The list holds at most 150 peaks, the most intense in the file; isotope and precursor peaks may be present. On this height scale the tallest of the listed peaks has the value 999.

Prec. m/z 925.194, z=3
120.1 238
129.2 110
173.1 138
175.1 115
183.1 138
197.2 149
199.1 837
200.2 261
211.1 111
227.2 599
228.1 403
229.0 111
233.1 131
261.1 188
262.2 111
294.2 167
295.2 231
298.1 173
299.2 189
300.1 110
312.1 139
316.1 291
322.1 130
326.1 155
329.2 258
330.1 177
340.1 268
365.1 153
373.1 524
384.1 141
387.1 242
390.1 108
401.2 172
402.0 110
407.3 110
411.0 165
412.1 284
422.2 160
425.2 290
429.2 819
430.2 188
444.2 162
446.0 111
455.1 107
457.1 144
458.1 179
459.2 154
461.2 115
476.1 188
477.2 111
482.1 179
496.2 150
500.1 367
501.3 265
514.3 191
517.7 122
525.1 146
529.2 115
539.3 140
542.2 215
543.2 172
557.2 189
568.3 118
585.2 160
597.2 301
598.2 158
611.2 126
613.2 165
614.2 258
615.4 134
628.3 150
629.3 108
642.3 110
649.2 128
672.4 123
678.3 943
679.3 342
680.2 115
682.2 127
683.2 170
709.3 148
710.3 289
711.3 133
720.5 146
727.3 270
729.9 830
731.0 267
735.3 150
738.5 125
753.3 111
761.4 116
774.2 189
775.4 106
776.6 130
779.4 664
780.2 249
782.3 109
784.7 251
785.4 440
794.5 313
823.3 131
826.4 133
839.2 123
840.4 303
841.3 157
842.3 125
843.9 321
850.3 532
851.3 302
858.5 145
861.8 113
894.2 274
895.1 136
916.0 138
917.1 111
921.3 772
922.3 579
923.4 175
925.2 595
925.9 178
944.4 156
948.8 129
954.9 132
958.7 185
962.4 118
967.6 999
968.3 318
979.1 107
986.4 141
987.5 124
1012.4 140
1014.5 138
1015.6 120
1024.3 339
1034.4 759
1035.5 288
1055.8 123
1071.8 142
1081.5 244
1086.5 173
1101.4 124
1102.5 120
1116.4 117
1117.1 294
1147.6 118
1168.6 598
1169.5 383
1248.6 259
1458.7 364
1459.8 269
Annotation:
175.1 y_1
373.1 y_3
444.2 y_4
678.3 y_6
779.4 y_7
850.3 y_8
921.3 y_9
1034.4 y_10
1147.6 y_11
1248.6 y_12
1458.7 y_14
729.9 y_14^2+
843.9 y_16^2+
894.2 y_17^2+
967.6 y_18^2+
1024.3 y_19^2+
227.2 b_2
429.2 b_4
542.2 b_5
613.2 b_6
727.3 b_7
840.4 b_8
962.4 b_18^2+
709.3 b_7-H2O
710.3 b_7-NH3
823.3 b_8-NH3
199.1 a_2
514.3 a_5
120.1 Imm-F
430.2 b_4 isotope
679.3 y_6 isotope
711.3 b_7-NH3 isotope
780.2 y_7 isotope
841.3 b_8 isotope
851.3 y_8 isotope
922.3 y_9 isotope
1035.5 y_10 isotope
1459.8 y_14 isotope
Call: IISDIANIFTVQPLTLIAATPHAPTR
Confidence: near certain, 99%
Formula: C127H209N33O36; Calculated mass: 2772.5538 Da; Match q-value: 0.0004; Observed mass: 2772.560 Da

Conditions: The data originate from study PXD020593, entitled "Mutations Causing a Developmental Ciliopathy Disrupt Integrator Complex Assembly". Species in the dataset: Drosophila melanogaster and Homo sapiens. The proteins had been digested by trypsin. Instrument of acquisition: Orbitrap Fusion. Fragment tolerance: 0.5 m/z.